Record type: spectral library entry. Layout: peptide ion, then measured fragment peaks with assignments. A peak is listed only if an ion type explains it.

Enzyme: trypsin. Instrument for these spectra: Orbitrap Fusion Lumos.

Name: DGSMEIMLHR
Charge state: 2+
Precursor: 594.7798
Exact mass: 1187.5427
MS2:
  110.07; 14% imm(H)
  173.06; 21% b2
  175.12; 51% y1
  232.09; 11% a3
  242.08; 20% b3-H2O
  260.09; 47% b3
  295.15; 12% y2-NH3
  312.18; 25% y2
  425.26; 29% y3
  461.21; 12% internal-SMEI
  465.24; 9% y7++
  520.17; 13% b5
  556.30; 79% y4
  669.39; 89% y5
  780.42; 12% y6-H2O
  798.43; 100% y6
  929.47; 41% y7
  1016.50; 11% y8
//
Certainty: very strong